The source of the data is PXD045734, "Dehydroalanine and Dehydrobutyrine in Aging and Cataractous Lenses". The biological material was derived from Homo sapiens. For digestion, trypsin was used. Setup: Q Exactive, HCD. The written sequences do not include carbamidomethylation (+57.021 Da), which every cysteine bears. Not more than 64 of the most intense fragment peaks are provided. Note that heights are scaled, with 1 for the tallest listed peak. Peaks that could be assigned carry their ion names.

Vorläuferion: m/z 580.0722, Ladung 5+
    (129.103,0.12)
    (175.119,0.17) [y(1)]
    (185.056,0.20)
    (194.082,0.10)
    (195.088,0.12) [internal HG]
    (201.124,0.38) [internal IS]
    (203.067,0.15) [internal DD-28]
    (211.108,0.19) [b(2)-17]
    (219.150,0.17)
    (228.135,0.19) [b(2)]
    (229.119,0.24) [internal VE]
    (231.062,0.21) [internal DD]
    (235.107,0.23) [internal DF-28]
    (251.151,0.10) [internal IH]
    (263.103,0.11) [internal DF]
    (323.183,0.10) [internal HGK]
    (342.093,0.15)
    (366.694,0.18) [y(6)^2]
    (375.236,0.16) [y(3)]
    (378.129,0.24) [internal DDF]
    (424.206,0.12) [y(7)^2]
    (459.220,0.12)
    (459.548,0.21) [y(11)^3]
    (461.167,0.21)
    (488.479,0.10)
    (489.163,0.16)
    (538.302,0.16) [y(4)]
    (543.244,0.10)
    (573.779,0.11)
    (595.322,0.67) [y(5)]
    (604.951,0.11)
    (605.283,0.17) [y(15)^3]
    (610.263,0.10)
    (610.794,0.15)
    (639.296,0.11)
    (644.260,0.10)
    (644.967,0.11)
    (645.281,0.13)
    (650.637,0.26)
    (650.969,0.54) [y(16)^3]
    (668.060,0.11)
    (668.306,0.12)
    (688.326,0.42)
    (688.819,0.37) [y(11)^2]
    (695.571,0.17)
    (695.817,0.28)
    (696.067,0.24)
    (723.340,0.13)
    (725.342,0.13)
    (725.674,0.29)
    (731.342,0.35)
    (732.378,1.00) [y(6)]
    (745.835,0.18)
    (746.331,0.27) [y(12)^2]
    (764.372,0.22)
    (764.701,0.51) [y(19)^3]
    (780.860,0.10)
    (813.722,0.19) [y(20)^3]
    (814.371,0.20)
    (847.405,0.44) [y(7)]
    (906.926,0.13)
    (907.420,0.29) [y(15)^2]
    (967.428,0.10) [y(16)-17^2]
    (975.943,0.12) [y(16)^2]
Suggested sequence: VQDDFVEIHGKHN[+0.9840]ERQ[+0.9840]DDHGYISR (prob. 60%); else VQ[+0.9840]DDFVEIHGKHN[+0.9840]ERQDDHGYISR (prob. 20%); else VQDDFVEIHGKHNERQ[+0.9840]DDHGYISR isolated at M+1 (prob. 10%)
From protein: Alpha-crystallin A chain (CRYAA, P02489)
Organism: Homo sapiens
Observed mass: 2895.325 Da